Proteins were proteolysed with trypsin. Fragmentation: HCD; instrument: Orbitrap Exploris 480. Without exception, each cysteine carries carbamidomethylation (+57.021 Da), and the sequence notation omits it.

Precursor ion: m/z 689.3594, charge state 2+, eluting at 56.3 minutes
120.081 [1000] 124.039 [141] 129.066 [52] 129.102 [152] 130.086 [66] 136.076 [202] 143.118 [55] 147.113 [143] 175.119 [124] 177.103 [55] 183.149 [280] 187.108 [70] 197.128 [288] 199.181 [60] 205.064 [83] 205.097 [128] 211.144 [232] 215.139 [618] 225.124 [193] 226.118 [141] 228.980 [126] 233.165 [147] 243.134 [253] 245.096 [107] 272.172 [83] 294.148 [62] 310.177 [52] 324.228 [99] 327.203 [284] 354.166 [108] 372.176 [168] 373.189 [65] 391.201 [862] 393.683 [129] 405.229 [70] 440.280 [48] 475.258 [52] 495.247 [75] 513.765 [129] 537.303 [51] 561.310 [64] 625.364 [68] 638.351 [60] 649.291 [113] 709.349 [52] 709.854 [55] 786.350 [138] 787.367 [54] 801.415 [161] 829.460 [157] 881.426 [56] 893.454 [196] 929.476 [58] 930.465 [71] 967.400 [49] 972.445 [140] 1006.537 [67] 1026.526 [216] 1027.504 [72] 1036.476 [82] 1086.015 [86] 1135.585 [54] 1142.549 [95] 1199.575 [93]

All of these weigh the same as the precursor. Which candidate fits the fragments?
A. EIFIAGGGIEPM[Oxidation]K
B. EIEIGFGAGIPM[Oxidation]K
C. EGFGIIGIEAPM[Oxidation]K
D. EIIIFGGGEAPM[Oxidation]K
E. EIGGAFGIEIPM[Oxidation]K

Selected: B, EIEIGFGAGIPM[Oxidation]K.

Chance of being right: 99%
Fragment annotation: 120.081 (F immonium), 391.201 (y3), 215.139 (a2), 327.203 (y3-CH4SO), 183.149 (int(IP-CO)), 243.134 (b2), 211.144 (int(IP)), 893.454 (y9), 225.124 (b2-H2O), 372.176 (b3), 829.460 (y9-CH4SO), 129.102 (y1-H2O), 147.113 (y1), 205.097 (int(GF)), 354.166 (b3-H2O), 245.096 (int(PM[Oxidation])), 625.364 (y7-CH4SO), 1006.537 (y10), 130.086 (y1-NH3), 373.189 (y3-H2O), 561.310 (y5), 294.148 (y2), 177.103 (int(GF-CO)), 1135.585 (y11), 129.066 (int(GA))